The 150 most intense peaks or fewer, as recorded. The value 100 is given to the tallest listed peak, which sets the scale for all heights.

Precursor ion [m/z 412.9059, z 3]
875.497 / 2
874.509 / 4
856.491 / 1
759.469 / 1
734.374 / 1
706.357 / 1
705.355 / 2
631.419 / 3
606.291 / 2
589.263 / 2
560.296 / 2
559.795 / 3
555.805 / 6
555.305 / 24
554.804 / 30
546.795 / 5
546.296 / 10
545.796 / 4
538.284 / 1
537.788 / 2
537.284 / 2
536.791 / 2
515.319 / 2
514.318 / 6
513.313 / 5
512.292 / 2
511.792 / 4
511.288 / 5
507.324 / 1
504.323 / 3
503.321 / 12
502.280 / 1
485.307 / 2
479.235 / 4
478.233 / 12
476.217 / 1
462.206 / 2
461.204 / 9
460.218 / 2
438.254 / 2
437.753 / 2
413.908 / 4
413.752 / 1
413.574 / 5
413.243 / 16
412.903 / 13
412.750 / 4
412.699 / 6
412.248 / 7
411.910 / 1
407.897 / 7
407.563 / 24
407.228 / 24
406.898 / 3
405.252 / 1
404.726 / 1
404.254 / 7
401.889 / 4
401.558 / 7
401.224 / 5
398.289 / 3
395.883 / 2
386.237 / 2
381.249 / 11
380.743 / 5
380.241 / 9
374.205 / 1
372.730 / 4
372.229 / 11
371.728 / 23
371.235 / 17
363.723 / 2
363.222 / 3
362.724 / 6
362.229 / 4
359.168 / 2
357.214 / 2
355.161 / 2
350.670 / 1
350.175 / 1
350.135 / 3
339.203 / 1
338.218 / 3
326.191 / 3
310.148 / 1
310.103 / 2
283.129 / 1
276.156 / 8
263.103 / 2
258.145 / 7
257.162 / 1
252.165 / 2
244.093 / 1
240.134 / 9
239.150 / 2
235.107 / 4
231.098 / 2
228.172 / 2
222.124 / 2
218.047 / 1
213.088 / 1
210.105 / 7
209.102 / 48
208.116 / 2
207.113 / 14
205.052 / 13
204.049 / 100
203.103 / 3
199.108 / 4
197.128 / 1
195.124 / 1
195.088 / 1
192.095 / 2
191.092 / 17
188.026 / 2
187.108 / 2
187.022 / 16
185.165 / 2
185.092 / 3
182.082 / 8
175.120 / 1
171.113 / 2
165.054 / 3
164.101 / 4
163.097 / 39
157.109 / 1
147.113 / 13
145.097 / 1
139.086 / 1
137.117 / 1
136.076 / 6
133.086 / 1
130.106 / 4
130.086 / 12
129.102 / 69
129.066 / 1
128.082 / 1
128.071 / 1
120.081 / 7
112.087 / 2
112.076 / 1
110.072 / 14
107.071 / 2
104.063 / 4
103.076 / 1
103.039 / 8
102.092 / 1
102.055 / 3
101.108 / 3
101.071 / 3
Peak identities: 147.113 y1 +K, 276.156 y2 +E, 404.254 y3 +K, 503.321 y4 +V, 252.165 y4²⁺, 631.419 y5 +K, 759.469 y6 +Q, 380.241 y6²⁺, 874.509 y7 +D, 437.753 y7²⁺, 511.288 y8²⁺ +F, 554.804 y9²⁺ +S, 478.233 b4, 606.291 b5 +Q, 734.374 b6 +K, 545.796 b9²⁺ +VKE, 129.102 y1-H2O, 130.086 y1-NH3, 258.145 y2-H2O, 386.237 y3-H2O, 485.307 y4-H2O, 371.235 y6-H2O²⁺, 371.728 y6-NH3²⁺, 856.491 y7-H2O, 502.280 y8-H2O²⁺, 546.296 y9-NH3²⁺, 199.108 b2-NH3, 460.218 b4-H2O, 461.204 b4-NH3, 589.263 b5-NH3, 536.791 b9-H2O²⁺, 537.284 b9-NH3²⁺, 101.108 a1, 406.898 parent-H2O³⁺, 407.228 parent-NH3³⁺, 412.903 parent³⁺, 339.203 internal-VKE-H2O, 350.135 internal-SFD, 357.214 internal-VKE, 101.071 Imm-Q, 102.055 Imm-E, 120.081 Imm-F, 130.106 y1-H2O M+1, 372.229 y6-NH3²⁺ M+1, 372.730 y6-NH3²⁺ M+2, 380.743 y6²⁺ M+1, 407.563 parent-NH3³⁺ M+1, 407.897 parent-NH3³⁺ M+2, 438.254 y7²⁺ M+1, 462.206 b4-NH3 M+1, 479.235 b4 M+1, 504.323 y4 M+1, 511.792 y8²⁺ M+1, 512.292 y8²⁺ M+2, 537.788 b9-NH3²⁺ M+1, 538.284 b9-NH3²⁺ M+2, 546.795 y9-NH3²⁺ M+1, 555.305 y9²⁺ M+1, 555.805 y9²⁺ M+2
First choice: KSFDQKVKEK (99%)
Intensity explained: 47%; Bond coverage: 9 of 9; Protein's organism: Homo sapiens; Measured neutral mass: 1235.696 Da

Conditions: The specimen is from Homo sapiens. The fragmentation method was HCD.